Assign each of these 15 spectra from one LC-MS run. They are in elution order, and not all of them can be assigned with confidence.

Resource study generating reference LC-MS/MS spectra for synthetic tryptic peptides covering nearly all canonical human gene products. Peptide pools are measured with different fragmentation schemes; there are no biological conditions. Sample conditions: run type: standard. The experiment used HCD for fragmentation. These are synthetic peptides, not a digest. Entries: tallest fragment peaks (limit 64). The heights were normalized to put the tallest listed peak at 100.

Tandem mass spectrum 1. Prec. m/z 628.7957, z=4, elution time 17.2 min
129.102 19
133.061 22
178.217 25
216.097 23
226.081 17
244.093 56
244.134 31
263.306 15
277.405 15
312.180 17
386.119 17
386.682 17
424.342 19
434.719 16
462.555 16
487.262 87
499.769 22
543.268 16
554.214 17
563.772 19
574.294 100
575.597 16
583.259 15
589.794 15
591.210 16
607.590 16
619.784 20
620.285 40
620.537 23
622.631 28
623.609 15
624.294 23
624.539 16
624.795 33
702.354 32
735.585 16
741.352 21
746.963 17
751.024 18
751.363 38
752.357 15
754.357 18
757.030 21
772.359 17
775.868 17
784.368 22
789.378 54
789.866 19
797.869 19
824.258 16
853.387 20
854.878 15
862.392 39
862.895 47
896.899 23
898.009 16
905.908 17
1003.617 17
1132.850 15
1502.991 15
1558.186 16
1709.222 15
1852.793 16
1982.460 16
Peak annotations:
  216.097 a_2
  226.081 b_2-H2O
  244.093 b_2
  244.134 y_4(2+)
  386.682 y_7-NH3(2+)
  487.262 y_4
  574.294 y_5
  624.294 parent-H2O(4+)
  624.539 parent-NH3(4+)
  624.795 parent-NH3(4+) isotope
  702.354 y_6
  754.357 b_13(2+)
  757.030 y_20(3+)
  772.359 y_7-NH3
  789.378 y_7
  797.869 b_14(2+)
  853.387 b_15-H2O(2+)
  862.392 b_15(2+)
  862.895 b_15(2+) isotope
  896.899 b_16-H2O(2+)
  905.908 b_16(2+)
Best candidate: DQPVISKHETEENSESQSPQSR
Reliability: good
Calculated mass: 2511.1474 Da; Backbone bonds with an ion: 7 of 21; Observed mass: 2511.154 Da

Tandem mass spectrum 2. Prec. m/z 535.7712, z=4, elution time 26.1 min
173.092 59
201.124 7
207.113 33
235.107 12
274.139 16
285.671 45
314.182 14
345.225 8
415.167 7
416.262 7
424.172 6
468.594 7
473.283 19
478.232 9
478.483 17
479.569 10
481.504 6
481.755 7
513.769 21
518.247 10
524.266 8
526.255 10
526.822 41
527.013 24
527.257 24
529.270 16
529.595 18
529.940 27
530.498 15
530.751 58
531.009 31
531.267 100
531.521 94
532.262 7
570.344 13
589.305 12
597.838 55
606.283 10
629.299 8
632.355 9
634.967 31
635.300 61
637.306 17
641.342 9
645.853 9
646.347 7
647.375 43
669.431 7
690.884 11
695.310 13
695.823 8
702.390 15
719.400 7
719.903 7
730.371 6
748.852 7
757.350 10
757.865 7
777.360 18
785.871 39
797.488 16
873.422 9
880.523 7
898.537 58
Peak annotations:
  285.671 y_6(2+)
  314.182 y_7(2+)
  345.225 y_3
  415.167 b_8-H2O(2+)
  416.262 y_4
  424.172 b_8(2+)
  473.283 y_5
  531.267 parent-H2O(4+)
  531.521 parent-H2O(4+) isotope
  597.838 y_13(2+)
  647.375 y_14(2+)
  690.884 y_15(2+)
  719.400 y_16(2+)
  719.903 y_16(2+) isotope
  748.852 b_15-NH3(2+)
  777.360 b_16-NH3(2+)
  785.871 b_16(2+)
Best candidate: NSHSYNGSVGRPLGSGPGALGR
Reliability: good
Calculated mass: 2139.0570 Da; Backbone bonds with an ion: 9 of 21; Observed mass: 2139.056 Da

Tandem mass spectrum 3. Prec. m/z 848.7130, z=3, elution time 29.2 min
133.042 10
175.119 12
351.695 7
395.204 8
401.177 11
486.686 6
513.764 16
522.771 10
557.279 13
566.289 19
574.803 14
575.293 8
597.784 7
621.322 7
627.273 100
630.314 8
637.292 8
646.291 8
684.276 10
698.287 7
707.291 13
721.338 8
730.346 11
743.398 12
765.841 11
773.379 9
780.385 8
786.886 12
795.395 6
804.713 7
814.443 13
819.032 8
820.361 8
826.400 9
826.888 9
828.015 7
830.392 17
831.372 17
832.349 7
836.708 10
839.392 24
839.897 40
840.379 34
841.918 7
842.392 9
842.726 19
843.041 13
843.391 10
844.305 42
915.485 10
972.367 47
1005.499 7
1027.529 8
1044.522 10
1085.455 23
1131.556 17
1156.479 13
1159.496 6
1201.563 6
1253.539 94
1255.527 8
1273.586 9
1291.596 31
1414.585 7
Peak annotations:
  133.042 imm(C(cam))
  175.119 y_1
  395.204 y_3
  401.177 b_4
  486.686 y_7(2+)
  513.764 b_10-H2O(2+)
  522.771 b_10(2+)
  557.279 b_11-H2O(2+)
  566.289 b_11(2+)
  627.273 y_10(2+)
  630.314 b_6
  637.292 b_12-H2O(2+)
  646.291 b_12(2+)
  684.276 y_5
  698.287 y_11-H2O(2+)
  707.291 y_11(2+)
  721.338 b_14-H2O(2+)
  730.346 b_14(2+)
  743.398 b_7
  786.886 b_15(2+)
  814.443 b_8
  841.918 b_16-H2O(2+)
  842.392 b_16-NH3(2+)
  843.041 parent-NH3(3+)
  844.305 y_6
  915.485 b_9
  972.367 y_7
  1044.522 b_10
  1085.455 y_8
  1131.556 b_11
  1156.479 y_9
  1253.539 y_10
  1273.586 b_12-H2O
  1291.596 b_12
Best candidate: NSQAKTIATESC[Carbamidomethyl]PALQC[Carbamidomethyl]C[Carbamidomethyl]EGYR
Reliability: firm
Calculated mass: 2543.1203 Da; Backbone bonds with an ion: 15 of 21; Observed mass: 2543.117 Da

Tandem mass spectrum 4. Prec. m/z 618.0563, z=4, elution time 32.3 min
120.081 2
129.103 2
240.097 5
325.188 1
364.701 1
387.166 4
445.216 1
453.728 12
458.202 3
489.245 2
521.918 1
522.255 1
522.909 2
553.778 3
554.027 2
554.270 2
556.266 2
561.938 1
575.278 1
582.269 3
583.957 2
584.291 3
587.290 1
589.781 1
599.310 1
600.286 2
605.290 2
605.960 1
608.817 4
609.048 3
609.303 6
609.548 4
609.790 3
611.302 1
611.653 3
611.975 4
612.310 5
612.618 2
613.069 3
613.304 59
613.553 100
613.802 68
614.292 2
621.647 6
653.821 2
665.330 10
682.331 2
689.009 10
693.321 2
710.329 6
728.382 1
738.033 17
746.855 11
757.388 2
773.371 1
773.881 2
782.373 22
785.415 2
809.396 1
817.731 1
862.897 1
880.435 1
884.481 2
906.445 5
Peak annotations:
  120.081 imm(F)
  325.188 int NLP
  445.216 y_7-NH3(2+)
  453.728 y_7(2+)
  489.245 y_8(2+)
  521.918 b_15(3+)
  522.255 b_15(3+) isotope
  554.270 b_16(3+)
  582.269 y_4
  587.290 b_17(3+)
  613.553 parent-H2O(4+)
  613.802 parent-NH3(4+)
  653.821 b_12(2+)
  682.331 b_13(2+)
  710.329 y_5
  746.855 b_14(2+)
  773.371 b_15-H2O(2+)
  782.373 b_15(2+)
  809.396 y_6
  880.435 b_17(2+)
  906.445 y_7
Best candidate: KSNLPVHQDASEGEAPVQMEFR
Reliability: good
Calculated mass: 2468.1754 Da; Backbone bonds with an ion: 7 of 21; Observed mass: 2468.196 Da

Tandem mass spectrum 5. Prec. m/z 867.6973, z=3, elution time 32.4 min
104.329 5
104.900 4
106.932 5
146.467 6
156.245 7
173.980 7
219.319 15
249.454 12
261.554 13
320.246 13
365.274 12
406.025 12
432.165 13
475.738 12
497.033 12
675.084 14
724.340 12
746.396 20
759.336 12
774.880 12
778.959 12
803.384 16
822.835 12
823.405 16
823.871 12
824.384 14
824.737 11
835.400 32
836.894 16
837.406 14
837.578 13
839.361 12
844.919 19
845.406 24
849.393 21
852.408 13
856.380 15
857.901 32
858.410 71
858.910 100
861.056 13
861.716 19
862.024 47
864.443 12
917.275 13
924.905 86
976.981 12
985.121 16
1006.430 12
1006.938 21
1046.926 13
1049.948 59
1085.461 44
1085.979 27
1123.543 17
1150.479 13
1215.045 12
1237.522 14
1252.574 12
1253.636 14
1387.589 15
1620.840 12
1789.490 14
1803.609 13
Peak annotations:
  862.024 parent-NH3(3+)
  924.905 y_15(2+)
  1006.430 y_16(2+)
  1006.938 y_16(2+) isotope
  1049.948 y_17(2+)
  1085.461 y_18(2+)
Best candidate: MGNEASYPAEMC[Carbamidomethyl]SHFDNDEIKR
Reliability: tentative
Observed mass: 2600.070 Da

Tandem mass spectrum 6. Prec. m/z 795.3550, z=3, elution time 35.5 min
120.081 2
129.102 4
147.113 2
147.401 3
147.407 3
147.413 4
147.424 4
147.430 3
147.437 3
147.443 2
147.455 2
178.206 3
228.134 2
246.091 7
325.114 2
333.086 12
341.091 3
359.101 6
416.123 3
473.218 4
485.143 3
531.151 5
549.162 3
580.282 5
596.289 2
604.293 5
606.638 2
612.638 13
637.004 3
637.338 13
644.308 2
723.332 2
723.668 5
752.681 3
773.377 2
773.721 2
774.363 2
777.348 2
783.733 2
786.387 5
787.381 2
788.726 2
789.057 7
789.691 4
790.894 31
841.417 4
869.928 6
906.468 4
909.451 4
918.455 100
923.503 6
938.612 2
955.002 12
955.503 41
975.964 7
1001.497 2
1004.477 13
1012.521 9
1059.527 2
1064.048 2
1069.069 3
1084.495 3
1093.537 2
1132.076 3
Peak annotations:
  120.081 imm(F)
  333.086 int C[Carbamidomethyl]GD
  359.101 b_3-H2O
  416.123 b_4-H2O
  531.151 b_5-H2O
  549.162 b_5
  580.282 y_5
  604.293 y_11(2+)
  723.332 y_20(3+)
  723.668 y_20(3+) isotope
  790.894 y_14(2+)
  841.417 y_15(2+)
  869.928 y_16(2+)
  909.451 y_17-H2O(2+)
  918.455 y_17(2+)
  975.964 y_18(2+)
  1004.477 y_19(2+)
  1084.495 y_20(2+)
Best candidate: ESC[Carbamidomethyl]GDPGTPLYGIREGDGFSNR
Reliability: good
Calculated mass: 2383.0499 Da; Backbone bonds with an ion: 9 of 21; Observed mass: 2383.043 Da

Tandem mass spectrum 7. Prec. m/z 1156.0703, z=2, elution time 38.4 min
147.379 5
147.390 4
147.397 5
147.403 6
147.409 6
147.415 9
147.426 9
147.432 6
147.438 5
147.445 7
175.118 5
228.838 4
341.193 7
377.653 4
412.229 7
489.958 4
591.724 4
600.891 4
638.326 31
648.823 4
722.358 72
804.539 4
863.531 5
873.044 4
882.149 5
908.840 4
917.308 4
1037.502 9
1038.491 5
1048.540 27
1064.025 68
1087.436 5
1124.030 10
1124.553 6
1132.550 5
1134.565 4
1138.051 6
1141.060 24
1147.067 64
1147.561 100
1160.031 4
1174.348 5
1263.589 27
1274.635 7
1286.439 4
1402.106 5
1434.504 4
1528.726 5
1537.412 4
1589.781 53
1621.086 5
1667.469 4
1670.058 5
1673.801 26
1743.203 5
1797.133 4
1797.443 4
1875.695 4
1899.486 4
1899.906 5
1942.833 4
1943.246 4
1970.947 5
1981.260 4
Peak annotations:
  175.118 y_1
  341.193 b_3
  412.229 b_4
  638.326 b_6
  722.358 y_7
  1037.502 y_10
  1048.540 b_10
  1064.025 y_20(2+)
  1147.067 parent-H2O(2+)
  1147.561 parent-NH3(2+)
  1263.589 y_12
  1274.635 b_12
  1589.781 b_15
  1673.801 y_16
  1899.906 y_18
  1970.947 y_19
Best candidate: SPRAPEPALEPESLDFSGAGQR
Reliability: good
Calculated mass: 2310.1240 Da; Backbone bonds with an ion: 8 of 21; Observed mass: 2310.126 Da

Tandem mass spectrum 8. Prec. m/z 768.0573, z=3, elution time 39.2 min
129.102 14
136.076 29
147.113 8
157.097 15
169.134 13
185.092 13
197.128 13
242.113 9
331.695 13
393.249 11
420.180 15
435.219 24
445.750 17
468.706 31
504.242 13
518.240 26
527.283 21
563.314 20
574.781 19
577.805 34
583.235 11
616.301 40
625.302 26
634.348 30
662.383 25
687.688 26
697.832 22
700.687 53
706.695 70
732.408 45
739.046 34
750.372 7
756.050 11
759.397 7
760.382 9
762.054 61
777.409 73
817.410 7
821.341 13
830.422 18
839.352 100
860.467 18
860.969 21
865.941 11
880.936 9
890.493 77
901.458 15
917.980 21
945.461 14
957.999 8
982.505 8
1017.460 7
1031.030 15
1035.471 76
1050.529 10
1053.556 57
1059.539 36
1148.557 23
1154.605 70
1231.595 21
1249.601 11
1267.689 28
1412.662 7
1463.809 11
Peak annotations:
  129.102 y_1-H2O
  136.076 imm(Y)
  147.113 y_1
  157.097 a_2
  169.134 int PV-CO
  185.092 b_2
  197.128 int PV
  242.113 b_3
  331.695 y_6(2+)
  435.219 y_4
  445.750 y_8(2+)
  527.283 y_9(2+)
  563.314 y_5
  577.805 y_10(2+)
  583.235 b_6
  634.348 y_11(2+)
  662.383 y_6
  687.688 y_19(3+)
  706.695 y_20(3+)
  732.408 y_13(2+)
  739.046 y_21(3+)
  759.397 y_7-H2O
  760.382 y_7-NH3
  762.054 parent-H2O(3+)
  777.409 y_7
  821.341 b_9-H2O
  839.352 b_9
  860.467 y_16(2+)
  860.969 y_16(2+) isotope
  890.493 y_8
  917.980 y_17(2+)
  982.505 y_18(2+)
  1017.460 b_11-H2O
  1031.030 y_19(2+)
  1035.471 b_11
  1050.529 y_20-H2O(2+)
  1053.556 y_9
  1059.539 y_20(2+)
  1148.557 b_12
  1154.605 y_10
  1231.595 b_13-H2O
  1249.601 b_13
  1267.689 y_11
  1412.662 b_14
  1463.809 y_13
Best candidate: SPGPEDGQAPVLTYIDVKSSNK
Reliability: good
Calculated mass: 2301.1489 Da; Backbone bonds with an ion: 16 of 21; Observed mass: 2301.150 Da

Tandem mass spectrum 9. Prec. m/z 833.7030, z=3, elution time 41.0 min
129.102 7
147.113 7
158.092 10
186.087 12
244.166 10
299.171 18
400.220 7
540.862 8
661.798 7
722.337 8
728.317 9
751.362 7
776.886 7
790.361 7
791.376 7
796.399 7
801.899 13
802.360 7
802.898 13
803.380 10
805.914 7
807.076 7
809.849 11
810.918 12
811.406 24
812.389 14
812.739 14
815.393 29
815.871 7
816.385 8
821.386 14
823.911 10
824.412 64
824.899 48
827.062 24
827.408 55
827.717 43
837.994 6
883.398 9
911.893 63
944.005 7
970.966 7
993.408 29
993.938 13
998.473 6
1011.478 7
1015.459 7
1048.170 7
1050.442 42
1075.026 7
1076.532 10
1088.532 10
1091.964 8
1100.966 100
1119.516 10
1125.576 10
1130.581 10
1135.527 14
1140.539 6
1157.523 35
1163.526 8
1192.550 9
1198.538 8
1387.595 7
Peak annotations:
  129.102 y_1-H2O
  147.113 y_1
  158.092 a_2
  186.087 b_2
  244.166 y_2
  299.171 b_3
  400.220 b_4
  728.317 y_13(2+)
  809.849 y_14(2+)
  883.398 y_15(2+)
  911.893 y_16(2+)
  993.408 y_17(2+)
  1050.442 y_18(2+)
  1091.964 y_19-H2O(2+)
  1100.966 y_19(2+)
  1157.523 y_20(2+)
Best candidate: NALTNYGFYGC[Carbamidomethyl]YC[Carbamidomethyl]GWGGRGTPK
Reliability: good
Calculated mass: 2498.0896 Da; Backbone bonds with an ion: 10 of 21; Observed mass: 2498.087 Da

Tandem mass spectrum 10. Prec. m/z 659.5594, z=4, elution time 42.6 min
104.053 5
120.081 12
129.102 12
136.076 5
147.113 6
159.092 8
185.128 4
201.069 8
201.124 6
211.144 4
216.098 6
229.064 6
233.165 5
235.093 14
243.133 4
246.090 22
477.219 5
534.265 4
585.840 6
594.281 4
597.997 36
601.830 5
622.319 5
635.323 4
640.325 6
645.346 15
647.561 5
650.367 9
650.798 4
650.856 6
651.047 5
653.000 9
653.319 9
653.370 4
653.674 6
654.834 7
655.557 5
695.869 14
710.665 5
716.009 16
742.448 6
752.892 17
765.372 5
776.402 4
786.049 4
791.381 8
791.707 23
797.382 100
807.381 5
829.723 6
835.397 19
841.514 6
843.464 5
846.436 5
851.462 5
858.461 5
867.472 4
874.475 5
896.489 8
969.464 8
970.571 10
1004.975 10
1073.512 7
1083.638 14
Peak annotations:
  104.053 imm(M)
  120.081 imm(F)
  129.102 y_1-H2O
  147.113 y_1
  159.092 imm(W)
  216.098 int NT
  229.064 b_2-NH3
  243.133 int EL
  246.090 b_2
  534.265 y_4
  601.830 y_10(2+)
  645.346 y_11(2+)
  695.869 y_12(2+)
  716.009 y_18(3+)
  752.892 y_13(2+)
  776.402 y_6
  797.382 y_20(3+)
  835.397 y_21(3+)
  969.464 y_16(2+)
  1004.975 y_17(2+)
  1073.512 y_18(2+)
Best candidate: MNPFHASC[Carbamidomethyl]WNTSAELLNKSWNK
Reliability: firm
Calculated mass: 2634.2108 Da; Backbone bonds with an ion: 12 of 21; Observed mass: 2634.208 Da

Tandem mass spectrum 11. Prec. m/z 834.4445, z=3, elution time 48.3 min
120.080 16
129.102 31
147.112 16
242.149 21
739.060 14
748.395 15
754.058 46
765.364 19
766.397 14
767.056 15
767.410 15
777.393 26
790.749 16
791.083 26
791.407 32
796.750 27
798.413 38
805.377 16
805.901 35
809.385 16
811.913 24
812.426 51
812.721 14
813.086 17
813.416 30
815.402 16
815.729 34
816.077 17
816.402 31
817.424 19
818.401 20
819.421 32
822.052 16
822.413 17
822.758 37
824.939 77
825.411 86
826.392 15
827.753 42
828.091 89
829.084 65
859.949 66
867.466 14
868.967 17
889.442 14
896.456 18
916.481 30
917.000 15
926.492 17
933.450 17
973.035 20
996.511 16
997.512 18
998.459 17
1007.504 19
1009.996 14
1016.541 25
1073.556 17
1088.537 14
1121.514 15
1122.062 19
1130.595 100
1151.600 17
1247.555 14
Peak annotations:
  120.080 imm(F)
  242.149 b_2
  754.058 y_20(3+)
  765.364 y_7
  766.397 b_7-NH3
  812.426 b_14(2+)
  859.949 y_15(2+)
  868.967 b_15(2+)
  916.481 y_16(2+)
  926.492 b_16(2+)
  973.035 y_17(2+)
  997.512 y_9-H2O
  1016.541 y_18(2+)
  1073.556 y_19(2+)
  1122.062 y_20-NH3(2+)
  1130.595 y_20(2+)
Best candidate: LQNNSLLPIKFSMHLDSLSSTR
Reliability: good
Calculated mass: 2500.3108 Da; Backbone bonds with an ion: 9 of 21; Observed mass: 2500.312 Da

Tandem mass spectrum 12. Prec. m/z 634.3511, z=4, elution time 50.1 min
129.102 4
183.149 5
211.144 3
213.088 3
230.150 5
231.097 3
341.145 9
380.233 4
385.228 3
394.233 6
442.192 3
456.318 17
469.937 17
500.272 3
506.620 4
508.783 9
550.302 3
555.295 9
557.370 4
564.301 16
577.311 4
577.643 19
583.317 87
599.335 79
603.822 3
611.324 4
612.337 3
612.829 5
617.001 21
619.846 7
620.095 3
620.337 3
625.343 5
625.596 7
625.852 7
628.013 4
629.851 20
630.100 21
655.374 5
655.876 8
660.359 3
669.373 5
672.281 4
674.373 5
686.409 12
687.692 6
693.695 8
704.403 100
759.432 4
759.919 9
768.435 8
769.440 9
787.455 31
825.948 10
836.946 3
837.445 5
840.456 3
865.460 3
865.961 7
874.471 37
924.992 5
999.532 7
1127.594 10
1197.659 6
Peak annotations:
  129.102 y_1-H2O
  183.149 int PI-CO
  211.144 int PI
  213.088 int PD
  230.150 b_2
  231.097 int TE
  341.145 int PDQ
  385.228 b_7-H2O(2+)
  394.233 b_7(2+)
  442.192 int TPDQ
  456.318 b_4
  469.937 y_12(3+)
  500.272 b_9(2+)
  555.295 b_10-H2O(2+)
  557.370 b_5
  564.301 b_10(2+)
  583.317 y_15(3+)
  599.335 y_10(2+)
  603.822 b_11-H2O(2+)
  612.829 b_11(2+)
  617.001 y_16(3+)
  629.851 parent-H2O(4+)
  630.100 parent-NH3(4+)
  655.876 y_11(2+)
  660.359 b_12-H2O(2+)
  669.373 b_12(2+)
  686.409 b_6
  693.695 y_18(3+)
  704.403 y_12(2+)
  759.432 y_13-H2O(2+)
  759.919 y_13-NH3(2+)
  768.435 y_13(2+)
  769.440 b_7-H2O
  787.455 b_7
  825.948 y_14(2+)
  840.456 y_7
  865.460 y_15-H2O(2+)
  865.961 y_15-NH3(2+)
  874.471 y_15(2+)
  924.992 y_16(2+)
  999.532 b_9
  1127.594 b_10
  1197.659 y_10
Best candidate: TKLITETPDQPIPFLIDHLQSK
Reliability: firm
Calculated mass: 2533.3792 Da; Backbone bonds with an ion: 11 of 21; Observed mass: 2533.375 Da

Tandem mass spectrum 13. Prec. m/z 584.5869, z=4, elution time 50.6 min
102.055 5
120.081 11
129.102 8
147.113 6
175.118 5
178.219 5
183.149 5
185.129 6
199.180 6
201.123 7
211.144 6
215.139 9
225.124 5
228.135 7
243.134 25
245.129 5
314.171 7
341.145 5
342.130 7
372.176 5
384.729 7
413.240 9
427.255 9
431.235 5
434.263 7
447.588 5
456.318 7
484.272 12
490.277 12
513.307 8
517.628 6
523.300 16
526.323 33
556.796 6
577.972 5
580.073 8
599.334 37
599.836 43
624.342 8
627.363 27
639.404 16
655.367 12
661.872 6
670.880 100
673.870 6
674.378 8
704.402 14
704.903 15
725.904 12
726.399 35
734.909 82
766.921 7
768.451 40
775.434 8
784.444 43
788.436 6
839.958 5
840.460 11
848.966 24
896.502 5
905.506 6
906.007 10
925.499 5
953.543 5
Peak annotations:
  102.055 imm(E)
  129.102 y_1-H2O
  147.113 y_1
  185.129 int AL
  215.139 a_2
  225.124 b_2-H2O
  228.135 int VQ
  243.134 b_2
  314.171 b_3
  413.240 int EALV
  427.255 b_4
  447.588 y_13(3+)
  490.277 y_14(3+)
  513.307 y_10(2+)
  523.300 y_15(3+)
  526.323 b_5
  627.363 y_12(2+)
  639.404 b_6
  661.872 y_13-H2O(2+)
  670.880 y_13(2+)
  725.904 y_14-H2O(2+)
  726.399 y_14-NH3(2+)
  734.909 y_14(2+)
  768.451 b_7
  775.434 y_15-H2O(2+)
  784.444 y_15(2+)
  839.958 y_16-H2O(2+)
  840.460 y_16-NH3(2+)
  848.966 y_16(2+)
  896.502 y_17-H2O(2+)
  905.506 y_17(2+)
  906.007 y_17(2+) isotope
Best candidate: IEALVLEVQSDIVSGSKLAVHK
Reliability: firm
Calculated mass: 2334.3159 Da; Backbone bonds with an ion: 11 of 21; Observed mass: 2334.318 Da

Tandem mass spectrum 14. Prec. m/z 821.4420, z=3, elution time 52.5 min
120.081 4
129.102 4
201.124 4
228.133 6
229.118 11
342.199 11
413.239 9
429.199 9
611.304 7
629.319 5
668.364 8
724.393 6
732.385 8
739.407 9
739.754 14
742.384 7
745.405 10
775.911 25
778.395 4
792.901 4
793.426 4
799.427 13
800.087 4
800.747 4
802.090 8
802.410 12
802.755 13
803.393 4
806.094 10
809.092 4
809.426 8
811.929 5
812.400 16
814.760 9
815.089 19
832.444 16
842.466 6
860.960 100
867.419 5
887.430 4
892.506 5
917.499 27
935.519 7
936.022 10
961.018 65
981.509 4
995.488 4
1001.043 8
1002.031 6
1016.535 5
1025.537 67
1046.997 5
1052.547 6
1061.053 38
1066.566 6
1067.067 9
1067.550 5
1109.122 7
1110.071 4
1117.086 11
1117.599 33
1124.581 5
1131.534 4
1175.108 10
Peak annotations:
  201.124 a_2
  228.133 int QV
  229.118 b_2
  342.199 b_3
  413.239 b_4
  429.199 int DLAE
  611.304 b_6-H2O
  629.319 b_6
  668.364 y_10(2+)
  724.393 b_7-H2O
  732.385 y_11(2+)
  742.384 b_7
  745.405 y_19(3+)
  775.911 y_12(2+)
  799.427 b_8
  832.444 y_13(2+)
  860.960 y_14(2+)
  867.419 y_6
  917.499 y_15(2+)
  961.018 y_16(2+)
  981.509 b_10-H2O
  995.488 y_7
  1016.535 y_17-H2O(2+)
  1025.537 y_17(2+)
  1052.547 y_18-NH3(2+)
  1061.053 y_18(2+)
  1117.599 y_19(2+)
  1175.108 y_20(2+)
Best candidate: IDLAESLGLSQLQVKTWYQNR
Reliability: firm
Calculated mass: 2461.2965 Da; Backbone bonds with an ion: 13 of 20; Observed mass: 2461.304 Da

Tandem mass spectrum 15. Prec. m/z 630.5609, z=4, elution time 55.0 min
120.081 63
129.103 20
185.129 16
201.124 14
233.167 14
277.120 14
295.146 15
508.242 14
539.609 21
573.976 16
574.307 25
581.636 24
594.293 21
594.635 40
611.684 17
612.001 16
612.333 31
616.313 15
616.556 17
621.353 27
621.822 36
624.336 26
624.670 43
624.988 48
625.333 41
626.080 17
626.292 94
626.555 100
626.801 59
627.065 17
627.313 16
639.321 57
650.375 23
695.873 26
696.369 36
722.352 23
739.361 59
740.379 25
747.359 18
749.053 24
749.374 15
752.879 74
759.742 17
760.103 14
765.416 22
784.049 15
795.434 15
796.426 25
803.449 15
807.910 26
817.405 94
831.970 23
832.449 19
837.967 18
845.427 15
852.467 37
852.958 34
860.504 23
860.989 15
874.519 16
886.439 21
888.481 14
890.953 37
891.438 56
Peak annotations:
  120.081 imm(F)
  129.103 y_1-H2O
  594.293 y_15(3+)
  639.321 y_11(2+)
  695.873 y_12(2+)
  696.369 y_12(2+) isotope
  739.361 b_7
  752.879 y_13(2+)
  817.405 y_14(2+)
  886.439 b_8
  890.953 y_15(2+)
  891.438 b_16-H2O(2+)
Best candidate: PENAVDIFENISQDVKMAHFSK
Reliability: tentative
Observed mass: 2518.214 Da